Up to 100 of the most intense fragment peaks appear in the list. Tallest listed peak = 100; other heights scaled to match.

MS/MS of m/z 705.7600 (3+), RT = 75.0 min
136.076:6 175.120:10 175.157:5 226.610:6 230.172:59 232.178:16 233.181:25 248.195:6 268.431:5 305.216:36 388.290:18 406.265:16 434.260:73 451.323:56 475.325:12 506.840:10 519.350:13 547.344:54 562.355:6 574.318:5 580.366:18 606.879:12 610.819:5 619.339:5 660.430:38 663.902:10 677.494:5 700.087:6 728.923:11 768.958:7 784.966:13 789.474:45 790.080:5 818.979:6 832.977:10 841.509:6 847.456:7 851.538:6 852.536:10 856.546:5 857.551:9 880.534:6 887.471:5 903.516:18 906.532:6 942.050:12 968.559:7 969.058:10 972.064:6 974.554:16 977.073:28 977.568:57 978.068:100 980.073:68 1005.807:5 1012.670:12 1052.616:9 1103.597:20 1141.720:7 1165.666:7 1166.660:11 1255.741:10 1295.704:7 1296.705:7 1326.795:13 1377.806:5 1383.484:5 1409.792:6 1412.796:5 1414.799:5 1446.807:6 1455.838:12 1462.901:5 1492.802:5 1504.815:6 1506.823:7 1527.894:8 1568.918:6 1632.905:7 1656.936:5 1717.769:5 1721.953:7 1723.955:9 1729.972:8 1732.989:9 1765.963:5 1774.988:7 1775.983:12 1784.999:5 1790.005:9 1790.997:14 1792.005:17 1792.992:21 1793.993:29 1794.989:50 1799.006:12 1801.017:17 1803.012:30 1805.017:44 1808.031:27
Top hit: (+304.21)-EIIENAEK(+304.21)EK(+304.21)
Estimated probability: 0.99
Competing matches: none close
Modifications: a TMTpro tag on the N-terminus, a TMTpro tag on K8 and a TMTpro tag on K10
Theoretical neutral mass: 2114.2405 Da
Mass error: +8.4 ppm
Intensity explained: 34%
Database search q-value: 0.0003
Protein: Pannexin-2 (Panx2, Q6IMP4)
Location: 194-203
Order taken from the database: none
Annotation: 451.323: y1; 580.366: y2; 1012.670: y3; 506.840: y3 2+; 1141.720: y4; 606.879: y5 2+; 1326.795: y6; 663.902: y6 2+; 1455.838: y7; 1568.918: y8; 784.966: y8 2+; 841.509: y9 2+; 434.260: b1; 547.344: b2; 660.430: b3; 789.474: b4; 903.516: b5; 974.554: b6; 1103.597: b7; 832.977: b9 2+; 562.355: y2-H2O; 406.265: a1; 519.350: a2; 700.087: prec-NH3 3+; 305.216: intact tag

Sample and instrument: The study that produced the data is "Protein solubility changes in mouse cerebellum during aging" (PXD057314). Sample organism: Mus musculus. The enzyme used for digestion was trypsin. Fragment spectra were generated by HCD and measured on Orbitrap Exploris 480.